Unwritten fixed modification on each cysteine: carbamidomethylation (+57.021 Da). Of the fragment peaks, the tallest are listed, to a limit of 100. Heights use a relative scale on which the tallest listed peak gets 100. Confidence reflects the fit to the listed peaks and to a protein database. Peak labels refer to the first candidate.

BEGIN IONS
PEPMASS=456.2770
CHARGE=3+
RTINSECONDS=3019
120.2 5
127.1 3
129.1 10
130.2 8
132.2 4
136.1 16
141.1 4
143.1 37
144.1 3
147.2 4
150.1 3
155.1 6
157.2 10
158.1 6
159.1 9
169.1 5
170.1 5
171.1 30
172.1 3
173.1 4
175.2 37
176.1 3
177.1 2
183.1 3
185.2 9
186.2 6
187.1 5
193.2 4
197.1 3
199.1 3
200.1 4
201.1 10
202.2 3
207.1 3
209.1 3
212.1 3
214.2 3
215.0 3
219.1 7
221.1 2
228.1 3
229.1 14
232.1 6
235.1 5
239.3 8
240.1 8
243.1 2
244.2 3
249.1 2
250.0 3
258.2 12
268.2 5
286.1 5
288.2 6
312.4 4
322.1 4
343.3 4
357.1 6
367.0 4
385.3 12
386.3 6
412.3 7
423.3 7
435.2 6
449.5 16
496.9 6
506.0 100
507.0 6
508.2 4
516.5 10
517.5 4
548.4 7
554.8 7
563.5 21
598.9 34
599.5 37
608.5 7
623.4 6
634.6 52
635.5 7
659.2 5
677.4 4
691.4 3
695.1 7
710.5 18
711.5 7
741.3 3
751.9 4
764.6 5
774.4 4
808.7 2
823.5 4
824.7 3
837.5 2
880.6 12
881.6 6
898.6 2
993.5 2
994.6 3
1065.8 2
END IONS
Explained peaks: 143.1 (a2), 157.2 (y1-H2O), 171.1 (b2), 175.2 (y1), 214.2 (a3), 288.2 (y2), 357.1 (b4), 385.3 (y3), 449.5 (y8++), 506.0 (y9++), 563.5 (y10++), 598.9 (y11++), 634.6 (y12++), 710.5 (y6-NH3), 711.5 (y6-NH3 M+1), 880.6 (y8-NH3), 881.6 (y8-NH3 M+1)
Top candidate: VAADLGLSVRPIR [0.99]
Chemical formula: C60H107N19O17
Mass error: -0.0 ppm
Backbone bonds with an ion: 8 of 12
Neutral mass: 1365.809 Da
Order not fixed by the main ion series: G6-R10

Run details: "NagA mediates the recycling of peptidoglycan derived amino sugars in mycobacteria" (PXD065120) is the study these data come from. The specimen is from Mycolicibacterium smegmatis. Sample details: material: whole cells; medium: Middlebrook 7H9; time: mid-exponential phase (OD600 0.8); genotype: nagA deletion mutant. Enzyme used for proteolysis: trypsin. The spectra were recorded on Orbitrap Fusion. Fragment m/z values are accurate only to about 0.5.